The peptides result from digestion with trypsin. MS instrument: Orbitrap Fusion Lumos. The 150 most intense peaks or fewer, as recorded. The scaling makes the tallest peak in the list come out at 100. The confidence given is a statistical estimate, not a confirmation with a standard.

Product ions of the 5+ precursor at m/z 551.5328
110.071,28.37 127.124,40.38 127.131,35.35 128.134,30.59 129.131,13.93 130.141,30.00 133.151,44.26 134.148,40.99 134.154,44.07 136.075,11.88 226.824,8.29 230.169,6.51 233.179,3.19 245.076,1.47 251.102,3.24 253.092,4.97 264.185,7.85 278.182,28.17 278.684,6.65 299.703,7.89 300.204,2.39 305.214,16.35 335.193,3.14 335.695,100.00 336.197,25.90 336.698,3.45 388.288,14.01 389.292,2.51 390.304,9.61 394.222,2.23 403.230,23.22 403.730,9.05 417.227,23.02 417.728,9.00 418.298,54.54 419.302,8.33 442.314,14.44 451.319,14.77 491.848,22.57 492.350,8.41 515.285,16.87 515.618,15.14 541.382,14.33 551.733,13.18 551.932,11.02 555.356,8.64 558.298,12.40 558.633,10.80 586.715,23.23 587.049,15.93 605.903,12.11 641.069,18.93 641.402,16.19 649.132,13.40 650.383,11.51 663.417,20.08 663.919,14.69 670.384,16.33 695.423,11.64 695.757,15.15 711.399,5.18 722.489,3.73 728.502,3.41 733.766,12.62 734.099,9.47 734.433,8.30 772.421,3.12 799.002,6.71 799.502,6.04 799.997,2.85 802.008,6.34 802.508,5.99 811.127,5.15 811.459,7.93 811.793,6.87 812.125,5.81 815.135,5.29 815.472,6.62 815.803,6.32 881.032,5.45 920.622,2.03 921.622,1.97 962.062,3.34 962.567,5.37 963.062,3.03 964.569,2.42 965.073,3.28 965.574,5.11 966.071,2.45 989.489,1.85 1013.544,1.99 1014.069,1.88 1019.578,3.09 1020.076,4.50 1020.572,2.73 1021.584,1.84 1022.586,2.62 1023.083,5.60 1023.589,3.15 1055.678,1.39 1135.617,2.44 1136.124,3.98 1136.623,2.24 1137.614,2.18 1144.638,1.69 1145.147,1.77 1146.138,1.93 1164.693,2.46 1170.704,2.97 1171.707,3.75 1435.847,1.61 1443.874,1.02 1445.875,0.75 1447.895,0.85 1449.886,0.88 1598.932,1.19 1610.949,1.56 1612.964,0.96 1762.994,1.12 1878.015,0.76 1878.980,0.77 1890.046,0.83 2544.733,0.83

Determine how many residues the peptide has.
Residue count: 12.

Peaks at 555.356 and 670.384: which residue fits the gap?
The two peaks differ by 115.028; this matches aspartate (D), residue mass 115.027.

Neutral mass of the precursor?
2752.628 Da, where the mass equals 5 times (m/z − 1.00728).

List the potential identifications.
(tmtpro)-LHDYYK(tmtpro)DEVVK(tmtpro)K(tmtpro)
Match confidence: near certain, 99%

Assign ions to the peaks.
y1 = 451.319, y2++ = 442.314, y3++ = 491.848, y4++ = 541.382, y5++ = 605.903, y6++ = 663.417, y7+++ = 586.715, y8+++ = 641.069, y9+++ = 695.423, y10+++ = 733.766, b1 = 418.298, b2 = 555.356, b2++ = 278.182, b3 = 670.384, b3++ = 335.695, b4++ = 417.227, b7++ = 772.421, b7+++ = 515.285, b8+++ = 558.298, a1 = 390.304, int DE = 245.076, int HD = 253.092, int YK(tmtpro)D = 711.399, imm H = 110.071, imm Y = 136.075, tag ion = 305.214, reporter ion = 127.124, reporter ion = 127.131, reporter ion = 128.134, reporter ion = 129.131, reporter ion = 130.141, reporter ion = 133.151, reporter ion = 134.148, reporter ion = 134.154, b2++ isotope = 278.684, b3++ isotope = 336.197, b3++ 2nd isotope = 336.698, b4++ isotope = 417.728, b1 isotope = 419.302, y3++ isotope = 492.350, b7+++ isotope = 515.618, b8+++ isotope = 558.633, y7+++ isotope = 587.049, y8+++ isotope = 641.402, y6++ isotope = 663.919, y9+++ isotope = 695.757, y10+++ isotope = 734.099, y10+++ 2nd isotope = 734.433

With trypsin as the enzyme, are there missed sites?
The chain stayed uncut after K6 and K11, which makes 2.